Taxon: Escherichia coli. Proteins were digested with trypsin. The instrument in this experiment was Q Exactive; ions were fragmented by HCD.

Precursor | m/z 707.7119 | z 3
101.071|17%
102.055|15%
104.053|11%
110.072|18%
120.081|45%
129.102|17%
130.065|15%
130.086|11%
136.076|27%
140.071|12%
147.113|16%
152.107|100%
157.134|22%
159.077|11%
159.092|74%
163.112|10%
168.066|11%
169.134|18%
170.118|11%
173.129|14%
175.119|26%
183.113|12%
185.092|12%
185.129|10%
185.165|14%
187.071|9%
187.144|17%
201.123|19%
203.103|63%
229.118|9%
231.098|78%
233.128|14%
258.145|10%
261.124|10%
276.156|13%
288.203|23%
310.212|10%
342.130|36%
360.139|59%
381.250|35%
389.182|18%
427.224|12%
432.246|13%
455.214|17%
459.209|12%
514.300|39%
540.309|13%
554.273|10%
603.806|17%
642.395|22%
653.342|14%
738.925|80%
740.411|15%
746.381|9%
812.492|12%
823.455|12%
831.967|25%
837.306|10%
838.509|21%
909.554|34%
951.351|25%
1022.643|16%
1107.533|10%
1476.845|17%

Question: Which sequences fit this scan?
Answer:
1. TEEVWPEDLLAK[Crotonyl]KPELR (0.95)

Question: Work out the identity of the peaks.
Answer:
y1: 175.119
y2: 288.203
y4: 514.300
y5: 642.395
y6: 838.509
y7: 909.554
y8: 1022.643
y12: 1476.845
y12²⁺: 738.925
y13²⁺: 831.967
b2: 231.098
b3: 360.139
b4: 459.209
y13-NH3²⁺: 823.455
b3-H2O: 342.130
a2: 203.103
LA-CO internal: 157.134
LA internal: 185.129
EV-CO internal: 201.123
EV internal: 229.118
LAK[Crotonyl] internal: 381.250
PEDL internal: 455.214
imm(E): 102.055
imm(W): 159.092

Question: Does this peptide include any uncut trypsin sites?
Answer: No missed sites.

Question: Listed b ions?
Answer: b2, b3 and b4.

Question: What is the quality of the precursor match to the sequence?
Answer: Calculation gives m/z 707.7124, hence an error of -0.7 ppm.

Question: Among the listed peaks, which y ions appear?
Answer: y1, y2, y4, y5, y6, y7, y8, y12 and y13.